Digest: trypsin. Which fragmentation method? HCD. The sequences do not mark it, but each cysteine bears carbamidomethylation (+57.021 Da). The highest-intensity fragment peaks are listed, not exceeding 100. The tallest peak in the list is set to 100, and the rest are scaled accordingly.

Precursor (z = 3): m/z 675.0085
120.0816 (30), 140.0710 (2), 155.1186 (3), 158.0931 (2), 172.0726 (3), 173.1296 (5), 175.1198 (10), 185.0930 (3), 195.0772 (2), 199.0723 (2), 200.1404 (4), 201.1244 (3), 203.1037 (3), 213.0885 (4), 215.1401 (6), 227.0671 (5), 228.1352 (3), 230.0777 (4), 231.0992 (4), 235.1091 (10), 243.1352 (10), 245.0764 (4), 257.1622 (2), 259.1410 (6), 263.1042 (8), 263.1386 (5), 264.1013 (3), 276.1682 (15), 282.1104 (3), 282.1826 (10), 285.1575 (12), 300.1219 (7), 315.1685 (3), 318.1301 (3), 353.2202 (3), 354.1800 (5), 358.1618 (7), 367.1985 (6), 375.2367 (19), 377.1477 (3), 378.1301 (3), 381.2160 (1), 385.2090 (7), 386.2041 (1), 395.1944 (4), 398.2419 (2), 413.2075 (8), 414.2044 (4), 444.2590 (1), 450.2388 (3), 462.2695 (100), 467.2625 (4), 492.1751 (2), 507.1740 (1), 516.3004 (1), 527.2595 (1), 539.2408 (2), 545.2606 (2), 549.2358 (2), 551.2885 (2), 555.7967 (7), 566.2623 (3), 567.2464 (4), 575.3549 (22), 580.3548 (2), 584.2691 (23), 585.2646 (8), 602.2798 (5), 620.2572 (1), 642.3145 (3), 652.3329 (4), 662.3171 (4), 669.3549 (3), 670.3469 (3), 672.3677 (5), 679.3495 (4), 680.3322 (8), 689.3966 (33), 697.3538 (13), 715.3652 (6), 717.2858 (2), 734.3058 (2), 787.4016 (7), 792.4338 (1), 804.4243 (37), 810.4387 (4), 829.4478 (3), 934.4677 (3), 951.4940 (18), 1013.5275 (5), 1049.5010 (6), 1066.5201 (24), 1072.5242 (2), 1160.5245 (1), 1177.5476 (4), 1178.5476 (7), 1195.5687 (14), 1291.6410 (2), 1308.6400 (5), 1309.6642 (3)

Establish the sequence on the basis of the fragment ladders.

The precursor has m/z 675.0085 and charge 3+, which gives a neutral mass of 2022.004 Da.

y-ion ladder, read starting at the C-terminus, from H2O plus a proton (19.018):
y1 175.1198: +156.1020 = R
y2 276.1682: +101.0484 = T
y3 375.2367: +99.0685 = V
y4 462.2695: +87.0328 = S
y5 575.3549: +113.0854 = L/I
y6 689.3966: +114.0417 = N
y7 804.4243: +115.0277 = D
y8 951.4940: +147.0697 = F
y9 1066.5201: +115.0261 = D
y10 1195.5687: +129.0486 = E
y11 1308.6400: +113.0713 = L/I
From the final y ion to the full peptide (MH+): 714.37 = a stretch of undetermined residues

b series, read from the N-terminus, starting from a proton (1.007):
b2 231.0992: +230.0919 = a mass that would fit E + T, or M + V
b3 318.1301: +87.0309 = S
b5 545.2606: +227.1305 = a mass that would fit A + R, or L/I + N, or Q + V
b6 602.2798: +57.0192 = G
b7 715.3652: +113.0854 = L/I
b 1072.5242: +357.1590 = a stretch of undetermined residues

Sequence with mass gaps: (230.0919 Da)S(227.1305 Da)GLLEDFDNLSVTR. Read L as L or I.

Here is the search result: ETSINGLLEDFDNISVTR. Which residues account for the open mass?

230.0919 = ET (calculated 230.090)
227.1305 = IN (calculated 227.127)
The whole peptide comes to 2021.991 Da, against 2022.004 measured.

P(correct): 0.99
Labelled peaks:
y1	175.1198
y2	276.1682
y3	375.2367
y4	462.2695
y5	575.3549
y6	689.3966
y7	804.4243
y8	951.4940
y9	1066.5201
y10	1195.5687
y11	1308.6400
b2	231.0992
b3	318.1301
b5	545.2606
b6	602.2798
b7	715.3652
b10	1072.5242
y1-NH3	158.0931
y2-NH3	259.1410
y4-H2O	444.2590
y6-NH3	672.3677
y7-NH3	787.4016
y8-NH3	934.4677
y9-NH3	1049.5010
y10-H2O	1177.5476
y10-NH3	1178.5476
b2-H2O	213.0885
b3-H2O	300.1219
b4-H2O	413.2075
b6-H2O	584.2691
b7-H2O	697.3538
b8-H2O	810.4387
a2	203.1037
NG internal	172.0726
SI-CO internal	173.1296
IN-CO internal	200.1404
SI internal	201.1244
LE-CO internal	215.1401
ED-H2O internal	227.0671
IN internal	228.1352
DN internal	230.0777
DF-CO internal	235.1091
LE internal	243.1352
ED internal	245.0764
DF internal	263.1042
ING internal	285.1575
SIN internal	315.1685
LED internal	358.1618
FDN internal	377.1477
DFD internal	378.1301
INGL internal	398.2419
DFDN internal	492.1751
EDFD internal	507.1740
imm(F)	120.0816